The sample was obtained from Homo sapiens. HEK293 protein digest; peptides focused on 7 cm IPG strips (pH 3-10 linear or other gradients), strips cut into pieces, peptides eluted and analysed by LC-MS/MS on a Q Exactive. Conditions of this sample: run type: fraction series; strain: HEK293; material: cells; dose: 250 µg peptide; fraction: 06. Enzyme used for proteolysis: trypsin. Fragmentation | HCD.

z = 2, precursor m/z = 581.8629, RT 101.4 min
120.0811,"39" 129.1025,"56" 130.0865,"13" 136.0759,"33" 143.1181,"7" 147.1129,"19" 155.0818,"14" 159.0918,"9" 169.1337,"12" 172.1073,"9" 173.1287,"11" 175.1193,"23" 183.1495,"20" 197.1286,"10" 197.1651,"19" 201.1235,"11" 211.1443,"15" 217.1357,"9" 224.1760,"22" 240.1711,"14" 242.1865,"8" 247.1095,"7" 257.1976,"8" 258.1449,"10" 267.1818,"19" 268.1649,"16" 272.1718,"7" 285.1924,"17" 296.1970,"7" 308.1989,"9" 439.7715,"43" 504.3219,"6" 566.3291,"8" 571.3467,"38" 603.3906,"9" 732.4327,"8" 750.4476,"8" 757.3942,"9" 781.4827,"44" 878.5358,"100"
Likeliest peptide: (+43.01)-KLPPLPVVEK, probability 99%
Elemental formula: C55H95N13O14; Theoretical neutral mass: 1161.7121 Da; Matched intensity: 64%; Bonds covered: 5 of 9; Species: Homo sapiens; Residues the ladder does not order: P4-L5, P6-E9
Identified fragments:
129.10,y1-H2O
130.09,y1-NH3
147.11,y1
169.13,int(PV-CO)
172.11,b1
183.15,int(LP-CO)
197.13,int(PV)
211.14,int(LP)
257.20,a2
258.14,y2-H2O
267.18,b2-H2O
268.16,b2-NH3
285.19,b2
296.20,int(PVV)
308.20,int(LPP)
439.77,y8++
504.32,int(PPLPV)
571.35,y5
603.39,int(PPLPVV)
781.48,y7
878.54,y8